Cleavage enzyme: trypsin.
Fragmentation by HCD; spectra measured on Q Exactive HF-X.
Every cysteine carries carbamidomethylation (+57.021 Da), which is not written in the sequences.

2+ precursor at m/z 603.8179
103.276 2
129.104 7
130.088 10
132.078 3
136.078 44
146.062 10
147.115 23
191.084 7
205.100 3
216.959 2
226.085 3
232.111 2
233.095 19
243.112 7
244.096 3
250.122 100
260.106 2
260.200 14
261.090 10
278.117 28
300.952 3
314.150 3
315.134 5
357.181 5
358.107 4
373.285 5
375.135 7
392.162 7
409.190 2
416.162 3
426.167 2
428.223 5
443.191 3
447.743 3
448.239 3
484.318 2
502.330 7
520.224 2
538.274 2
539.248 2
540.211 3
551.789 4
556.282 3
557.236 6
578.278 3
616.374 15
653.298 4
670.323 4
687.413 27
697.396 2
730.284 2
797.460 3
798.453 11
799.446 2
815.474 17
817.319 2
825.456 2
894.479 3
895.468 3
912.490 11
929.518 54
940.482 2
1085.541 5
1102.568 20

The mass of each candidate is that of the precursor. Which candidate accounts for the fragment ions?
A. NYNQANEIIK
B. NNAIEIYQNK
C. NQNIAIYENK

Candidate A.

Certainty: confident, 99%
Assignments:
147.115 → y1 +K
260.200 → y2 +I
373.285 → y3 +I
502.330 → y4 +E
616.374 → y5 +N
687.413 → y6 +A
815.474 → y7 +Q
929.518 → y8 +N
278.117 → b2 +NY
392.162 → b3 +N
520.224 → b4 +Q
129.104 → y1-H2O
130.088 → y1-NH3
484.318 → y4-H2O
797.460 → y7-H2O
798.453 → y7-NH3
912.490 → y8-NH3
260.106 → b2-H2O
261.090 → b2-NH3
375.135 → b3-NH3
817.319 → b7-NH3
250.122 → a2
226.085 → internal-NE-H2O
243.112 → internal-NQ
244.096 → internal-NE
314.150 → internal-NQA
315.134 → internal-ANE
357.181 → internal-NEI
136.078 → imm(Y)